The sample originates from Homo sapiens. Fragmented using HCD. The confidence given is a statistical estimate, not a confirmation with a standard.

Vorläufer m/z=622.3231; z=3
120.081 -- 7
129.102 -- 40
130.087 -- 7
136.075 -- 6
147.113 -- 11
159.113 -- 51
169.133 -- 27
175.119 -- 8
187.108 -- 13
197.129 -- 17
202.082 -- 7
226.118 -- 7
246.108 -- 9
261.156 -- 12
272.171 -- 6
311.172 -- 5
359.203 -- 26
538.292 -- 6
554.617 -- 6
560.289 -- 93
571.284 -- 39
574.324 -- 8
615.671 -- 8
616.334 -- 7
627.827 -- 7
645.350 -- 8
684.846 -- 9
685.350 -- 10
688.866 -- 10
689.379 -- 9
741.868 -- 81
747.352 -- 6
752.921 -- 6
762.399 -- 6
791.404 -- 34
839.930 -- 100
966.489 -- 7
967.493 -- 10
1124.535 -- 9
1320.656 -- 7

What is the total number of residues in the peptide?
It contains 17 residues.

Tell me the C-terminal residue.
Arginine (R).

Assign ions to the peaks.
* 175.119 = y1 +R
* 272.171 = y2 +P
* 359.203 = y3 +S
* 571.284 = y10²⁺
* 627.827 = y11²⁺ +L
* 684.846 = y12²⁺ +N
* 741.868 = y13²⁺ +N
* 791.404 = y14²⁺ +V
* 839.930 = y15²⁺ +P
* 560.289 = y15³⁺
* 187.108 = b2 +SV
* 1124.535 = y10-NH3
* 159.113 = a2
* 169.133 = internal VP-CO
* 197.129 = internal VP
* 311.172 = internal PVN
* 685.350 = y12²⁺+i

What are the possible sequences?
SVPVNNLPERSPTDSPR
ID confidence: near certain, 99%